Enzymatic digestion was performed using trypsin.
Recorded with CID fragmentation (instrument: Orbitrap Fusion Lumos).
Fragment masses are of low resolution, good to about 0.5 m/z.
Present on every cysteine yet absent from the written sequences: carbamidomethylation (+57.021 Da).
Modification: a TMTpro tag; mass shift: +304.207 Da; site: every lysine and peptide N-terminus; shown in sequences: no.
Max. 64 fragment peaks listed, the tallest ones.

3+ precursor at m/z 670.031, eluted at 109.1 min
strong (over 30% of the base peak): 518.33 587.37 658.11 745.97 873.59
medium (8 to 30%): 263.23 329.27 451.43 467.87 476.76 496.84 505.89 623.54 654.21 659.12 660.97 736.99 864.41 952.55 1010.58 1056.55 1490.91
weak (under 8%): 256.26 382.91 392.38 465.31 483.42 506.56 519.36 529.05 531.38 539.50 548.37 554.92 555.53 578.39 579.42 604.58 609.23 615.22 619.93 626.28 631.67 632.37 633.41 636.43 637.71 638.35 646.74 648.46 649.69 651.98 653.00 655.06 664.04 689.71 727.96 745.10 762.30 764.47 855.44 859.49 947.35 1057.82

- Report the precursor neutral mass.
  2007.071 Da, from (m/z − 1.00728) × 3.

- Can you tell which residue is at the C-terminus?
  Residue: phenylalanine (F).

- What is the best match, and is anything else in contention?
  SVLCSTPTINIPASPF (high)

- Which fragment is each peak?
  263.23: y2+, 392.38: b1+, 476.76: b6++, 518.33: y5+, 519.36: y5+ isotope, 604.58: b3+, 623.54: b9-H2O++, 632.37: b9++, 736.99: b11-H2O++, 745.97: b11++, 764.47: b4+, 864.41: b14-H2O++, 873.59: b14++, 952.55: b6+, 1056.55: y10+, 1490.91: b11+

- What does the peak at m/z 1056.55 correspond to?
  Ion y10+ is the peak at m/z 1056.55: the last 10 residues (PTINIPASPF), charge 1+.

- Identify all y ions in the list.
  y2, y5 and y10.

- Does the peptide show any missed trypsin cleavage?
  Missed cleavages: none.

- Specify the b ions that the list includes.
  b1, b3, b4, b6, b9, b11 and b14.